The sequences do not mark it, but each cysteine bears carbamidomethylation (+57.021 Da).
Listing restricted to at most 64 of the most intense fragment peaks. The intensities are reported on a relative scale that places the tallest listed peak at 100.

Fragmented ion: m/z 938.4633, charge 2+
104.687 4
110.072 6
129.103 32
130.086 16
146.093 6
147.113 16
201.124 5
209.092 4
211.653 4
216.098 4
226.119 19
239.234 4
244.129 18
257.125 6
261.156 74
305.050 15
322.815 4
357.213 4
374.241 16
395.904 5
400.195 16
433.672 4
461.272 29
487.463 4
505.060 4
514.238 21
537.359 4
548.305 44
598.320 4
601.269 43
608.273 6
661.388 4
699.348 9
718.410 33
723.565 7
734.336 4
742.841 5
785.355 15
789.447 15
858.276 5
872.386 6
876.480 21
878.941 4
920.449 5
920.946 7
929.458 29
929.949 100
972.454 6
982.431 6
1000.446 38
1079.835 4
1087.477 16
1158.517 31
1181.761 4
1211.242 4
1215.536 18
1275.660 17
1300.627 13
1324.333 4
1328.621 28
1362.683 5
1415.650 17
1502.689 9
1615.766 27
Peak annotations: 147.113: y1 | 261.156: y2 | 374.241: y3 | 461.272: y4 | 548.305: y5 | 661.388: y6 | 718.410: y7 | 789.447: y8 | 876.480: y9 | 1275.660: y13 | 1362.683: y14 | 400.195: b3 | 514.238: b4 | 601.269: b5 | 785.355: b7 | 872.386: b8 | 1000.446: b9 | 1087.477: b10 | 1158.517: b11 | 1215.536: b12 | 608.273: b12++ | 1328.621: b13 | 1415.650: b14 | 1502.689: b15 | 1615.766: b16 | 129.103: y1-H2O | 130.086: y1-NH3 | 244.129: y2-NH3 | 357.213: y3-NH3 | 982.431: b9-H2O | 742.841: b15-H2O++ | 972.454: a9 | 1300.627: a13 | 929.458: p-H2O++ | 929.949: p-NH3++ | 201.124: internal LS | 216.098: internal SQ
First choice: NRENSPSSQSAGLSSINK 95%
Modified residues: none; Molecular formula: C74H126N26O31; Theoretical neutral mass: 1874.9082 Da; Protein: Zinc finger protein 106 (ZNF106, Q9H2Y7); Organism: Homo sapiens; Observed mass: 1874.912 Da

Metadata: Organism(s): Homo sapiens. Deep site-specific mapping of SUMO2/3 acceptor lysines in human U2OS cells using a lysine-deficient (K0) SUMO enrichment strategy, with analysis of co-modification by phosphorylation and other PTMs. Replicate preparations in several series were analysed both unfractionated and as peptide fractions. Conditions of this sample: strain: U2OS; material: cells; method: Q Exactive HF. Digested with trypsin. The peptide ions were fragmented by HCD.